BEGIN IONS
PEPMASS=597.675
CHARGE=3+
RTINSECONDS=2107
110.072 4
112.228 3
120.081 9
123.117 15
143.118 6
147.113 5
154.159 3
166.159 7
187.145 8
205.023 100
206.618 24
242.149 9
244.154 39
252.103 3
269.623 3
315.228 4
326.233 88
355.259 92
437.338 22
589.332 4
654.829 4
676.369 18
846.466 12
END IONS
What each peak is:
147.113 y1 +K
589.332 y6
676.369 y7 +S
242.149 b2 +IQ
846.466 b7
120.081 Imm-F
Proposed sequence: IQIKDTFVGISGTNAVK (prob. 0.90)
PTMs: none
Calculated monoisotopic mass: 1789.9938 Da
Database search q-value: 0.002
Protein match: S-layer protein (PFDSM3638_07005, A0A5C0XQN4)
Protein positions: 364-380
Stretches of unproven order: I1-Q2, I3-F7, V8-I10, G12-V16

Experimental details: Sample from Pyrococcus furiosus. The sample: strain: HisOnly; material: His-tag affinity eluate from cell lysate; genotype: plasmid expressing 6xHis-tag only; treatment: pulldown bait: His-tag only (control); time: 12 hours growth; medium: half-strength SME with yeast extract, peptone, pyruvate; setting: 95 °C, anaerobic. The protease here was trypsin. The experiment used Q Exactive HF as its mass spectrometer.